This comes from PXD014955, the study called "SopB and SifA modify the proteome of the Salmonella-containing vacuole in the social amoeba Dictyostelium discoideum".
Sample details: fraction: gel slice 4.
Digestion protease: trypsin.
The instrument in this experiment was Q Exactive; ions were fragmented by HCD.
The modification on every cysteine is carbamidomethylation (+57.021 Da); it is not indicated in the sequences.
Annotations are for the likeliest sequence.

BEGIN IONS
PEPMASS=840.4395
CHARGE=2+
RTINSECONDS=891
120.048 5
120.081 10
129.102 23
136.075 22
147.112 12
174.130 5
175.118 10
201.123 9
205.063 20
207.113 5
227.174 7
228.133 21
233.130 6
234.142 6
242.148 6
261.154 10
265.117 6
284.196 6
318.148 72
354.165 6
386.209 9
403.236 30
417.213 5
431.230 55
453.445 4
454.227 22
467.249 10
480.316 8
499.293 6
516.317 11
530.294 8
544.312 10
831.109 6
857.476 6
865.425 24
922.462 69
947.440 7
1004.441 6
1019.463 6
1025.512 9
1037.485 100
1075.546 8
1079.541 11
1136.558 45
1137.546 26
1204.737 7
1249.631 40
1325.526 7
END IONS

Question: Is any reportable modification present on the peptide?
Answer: Yes; oxidation on M3.

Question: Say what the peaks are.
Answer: 147.112 [y1], 454.227 [y4], 865.425 [y8], 922.462 [y9], 1037.485 [y10], 1136.558 [y11], 1249.631 [y12], 318.148 [b3], 431.230 [b4], 544.312 [b5], 129.102 [y1-H2O], 1019.463 [y10-H2O], 480.316 [b5-CH4SO], 403.236 [a4], 516.317 [a5], 201.123 [int(IS)], 205.063 [int(GM(+15.99))], 227.174 [int(IL)], 228.133 [int(NI)], 136.075 [immonium Y]

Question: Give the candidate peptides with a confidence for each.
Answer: IGM(+15.99)ILVDGPSNISGYK
Confidence in the match: 99%
Also possible: -

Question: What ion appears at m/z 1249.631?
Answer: The annotation at m/z 1249.631 is y12, which stands for the last 12 residues (LVDGPSNISGYK), charge 1+.